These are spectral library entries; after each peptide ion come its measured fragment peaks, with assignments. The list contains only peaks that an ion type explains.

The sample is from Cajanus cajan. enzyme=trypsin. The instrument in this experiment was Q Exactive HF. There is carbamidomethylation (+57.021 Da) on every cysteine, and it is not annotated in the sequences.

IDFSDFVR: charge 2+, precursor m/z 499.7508
158.092 9 y1-17
175.119 43 y1
201.123 40 a2
229.118 18 b2
350.134 10 internal DFS
421.255 58 y3
536.282 11 y4
623.315 43 y5
770.382 100 y6
885.409 91 y7
Estimated probability: 0.99

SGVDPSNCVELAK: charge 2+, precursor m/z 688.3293
145.061 11 b2
147.113 27 y1
185.092 11 internal PS
201.123 23 y2-17
213.086 7 internal DP
215.102 8 internal VD
218.150 10 y2
244.130 20 b3
272.124 7 internal GVD
331.234 7 y3
359.157 22 b4
460.276 9 y4
509.256 34 y9^2
719.376 8 y6
833.418 24 y7
920.451 39 y8
1017.503 100 y9
1132.528 9 y10
Estimated probability: 0.99

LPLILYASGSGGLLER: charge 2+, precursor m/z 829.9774
136.076 6 immonium Y
175.119 20 y1
183.150 29 a2
199.181 8 internal LI-28
211.144 64 b2
227.176 19 internal LI
324.228 77 b3
409.317 22 a4
437.314 22 b4
522.400 9 a5
550.398 6 b5
788.423 18 y8
875.457 61 y9
946.497 88 y10
1109.559 100 y11
1222.643 98 y12
1335.727 34 y13
1448.808 26 y14
Estimated probability: 0.99

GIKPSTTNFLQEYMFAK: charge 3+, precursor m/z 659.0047
130.086 21 y1-17
136.076 34 immonium Y
143.118 44 a2
147.113 40 y1
200.139 12 y2-18
218.150 56 y2
242.150 18 b5^2
258.108 26 internal QE
293.113 23 internal EY
295.111 16 internal YM
350.153 12 internal MFA
365.218 88 y3
406.142 18 internal EYM-18
421.171 30 internal QEY
424.154 16 internal EYM
449.711 21 y7-18^2
496.258 49 y4
501.230 35 internal PSTTN
648.298 27 internal PSTTNF
685.388 14 b7
781.424 12 b8-18
782.409 14 b8-17
788.364 74 y6
799.431 100 b8
898.411 26 y7-18
899.398 75 y7-17
916.423 90 y7
946.497 51 b9
1029.511 40 y8
Estimated probability: 0.99